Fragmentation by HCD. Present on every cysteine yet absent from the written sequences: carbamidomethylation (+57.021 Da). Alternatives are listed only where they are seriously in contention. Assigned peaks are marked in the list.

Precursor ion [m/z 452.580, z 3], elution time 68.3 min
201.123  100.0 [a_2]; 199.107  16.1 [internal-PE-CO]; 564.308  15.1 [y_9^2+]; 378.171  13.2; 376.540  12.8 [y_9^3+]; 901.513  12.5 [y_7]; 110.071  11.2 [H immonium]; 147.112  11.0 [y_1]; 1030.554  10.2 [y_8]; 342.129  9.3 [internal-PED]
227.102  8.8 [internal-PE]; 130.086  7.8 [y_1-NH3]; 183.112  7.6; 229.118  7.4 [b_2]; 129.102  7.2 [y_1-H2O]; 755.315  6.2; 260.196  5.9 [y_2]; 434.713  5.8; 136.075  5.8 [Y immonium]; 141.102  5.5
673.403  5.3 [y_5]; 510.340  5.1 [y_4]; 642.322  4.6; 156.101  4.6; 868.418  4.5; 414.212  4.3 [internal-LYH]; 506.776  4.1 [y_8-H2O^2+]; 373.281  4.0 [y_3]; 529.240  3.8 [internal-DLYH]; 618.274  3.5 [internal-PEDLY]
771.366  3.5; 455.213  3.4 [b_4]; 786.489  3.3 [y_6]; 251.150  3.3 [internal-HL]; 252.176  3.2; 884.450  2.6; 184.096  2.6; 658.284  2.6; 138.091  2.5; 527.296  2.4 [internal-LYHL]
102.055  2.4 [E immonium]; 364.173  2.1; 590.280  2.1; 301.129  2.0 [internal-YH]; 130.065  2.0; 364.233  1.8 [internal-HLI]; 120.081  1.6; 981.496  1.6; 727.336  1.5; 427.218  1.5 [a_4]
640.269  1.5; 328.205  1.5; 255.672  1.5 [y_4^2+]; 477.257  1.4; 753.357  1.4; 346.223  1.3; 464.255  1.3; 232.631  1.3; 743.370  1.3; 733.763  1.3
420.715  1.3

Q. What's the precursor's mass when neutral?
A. 1354.718 Da, i.e. (m/z − 1.00728) × 3.

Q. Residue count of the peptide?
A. Number of residues: 11.

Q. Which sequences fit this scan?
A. DLPEDLYHLIK
Certainty: 99%